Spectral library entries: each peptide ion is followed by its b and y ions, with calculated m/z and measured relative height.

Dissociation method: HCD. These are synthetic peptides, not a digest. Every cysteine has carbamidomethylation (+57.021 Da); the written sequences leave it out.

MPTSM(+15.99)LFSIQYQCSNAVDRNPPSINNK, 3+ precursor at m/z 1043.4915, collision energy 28
147.11	18	y1
229.10	27	b2
261.16	40	y2
330.15	36	b3
375.20	33	y3
520.29	20	y9 2+
564.22	16	b5
672.37	16	y6
763.39	15	y14 2+
769.42	100	y7
824.37	15	b7
907.43	23	y16 2+
911.40	16	b8
988.97	15	y17 2+
1039.56	17	y9
1053.00	18	y18 2+
1152.54	13	b10
1153.05	54	y20 2+
1226.59	36	y21 2+
1283.13	38	y22 2+
1324.70	16	y12

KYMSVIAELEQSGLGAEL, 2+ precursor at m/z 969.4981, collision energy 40
132.10	62	y1
261.14	33	y2
292.17	34	b2
332.18	8	y3
389.20	17	y4
423.21	61	b3
502.29	13	y5
510.24	26	b4
518.28	11	b9 2+
559.31	5	y6
609.31	100	b5
722.39	83	b6
793.43	50	b7
922.47	98	b8
1035.55	50	b9
1164.60	32	b10

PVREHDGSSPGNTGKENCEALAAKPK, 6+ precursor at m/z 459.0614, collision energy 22
147.11	1	y1
197.13	1	b2
222.15	1	y4 2+
244.17	4	y2
257.67	4	y5 2+
264.46	1	b7 3+
293.48	1	b8 3+
310.17	1	b5 2+
314.21	5	y6 2+
322.49	1	b9 3+
329.85	1	y9 3+
349.73	5	y7 2+
353.23	1	b3
354.84	2	b10 3+
367.68	3	b6 2+
372.26	2	y3
373.84	5	b11 3+
396.19	4	b7 2+
411.86	2	b12 3+
414.25	2	y8 2+
439.71	13	b8 2+
443.30	11	y4
445.54	5	b13 3+
472.58	22	y13 3+
483.23	100	b9 2+
494.27	2	y9 2+
506.26	22	y14 3+
514.33	22	y5
531.75	1	b10 2+
544.28	18	y15 3+
550.26	1	b16 3+
560.26	31	b11 2+
563.29	8	y16 3+
588.27	1	b17 3+
595.64	2	y17 3+
615.81	2	y11 2+
617.28	11	b12 2+
619.33	1	b5
627.42	8	y6
684.63	1	b19 3+
698.46	5	y7
708.37	3	y13 2+
734.36	1	b6
758.89	1	y14 2+
827.50	1	y8
878.41	1	b8
965.44	1	b9

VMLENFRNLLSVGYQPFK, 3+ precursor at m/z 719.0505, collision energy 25
147.11	5	y1
231.12	29	b2
344.20	7	b3
391.23	20	y3
463.24	3	y8 2+
473.24	4	b4
502.75	13	b8 2+
519.29	4	y4
519.78	3	y9 2+
559.29	35	b9 2+
615.84	8	b10 2+
659.35	7	b11 2+
682.36	10	y5
711.40	6	y12 2+
737.40	6	b13 2+
739.38	54	y6
784.93	8	y13 2+
838.45	16	y7
841.95	20	y14 2+
882.96	4	b15 2+
890.46	3	b7
906.48	42	y15 2+
925.48	67	y8
963.02	100	y16 2+
1004.50	8	b8
1028.54	18	y17 2+
1038.56	11	y9
1117.58	12	b9
1230.67	5	b10

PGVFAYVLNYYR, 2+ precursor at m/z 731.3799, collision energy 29
155.08	89	b2
175.12	12	y1
254.15	100	b3
338.18	8	y2
401.22	37	b4
472.26	36	b5
495.76	1	y7 2+
501.25	9	y3
615.29	26	y4
635.32	22	b6
654.34	1	y10 2+
728.37	50	y5
734.39	11	b7
827.44	52	y6
847.47	5	b8
961.51	2	b9
990.50	79	y7
1061.54	64	y8
1124.58	2	b10
1208.61	62	y9
1307.68	9	y10
1364.70	16	y11

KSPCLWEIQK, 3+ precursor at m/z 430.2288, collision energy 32
147.11	45	y1
157.10	4	b3 2+
216.13	14	b2
237.11	3	b4 2+
275.17	49	y2
313.19	6	b3
388.26	53	y3
473.22	81	b4
517.30	100	y4
586.30	36	b5
703.38	69	y5
772.38	5	b6
816.46	7	y6
901.42	6	b7

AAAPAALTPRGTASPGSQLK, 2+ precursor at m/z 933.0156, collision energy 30
143.08	11	b2
147.11	7	y1
214.12	6	b3
260.20	16	y2
311.17	9	b4
382.21	10	b5
453.25	15	b6
566.33	6	b7
629.36	30	y6
667.36	9	b15 2+
667.38	9	b8
742.41	12	y15 2+
826.46	100	y17 2+
859.96	6	b19 2+
861.98	30	y18 2+
897.50	7	y19 2+
1149.64	8	b13
1198.65	21	y12
1236.67	36	b14
1299.70	15	y13
1412.79	15	y14
1477.78	8	b17
1483.82	7	y15
1605.83	7	b18
1651.91	5	y17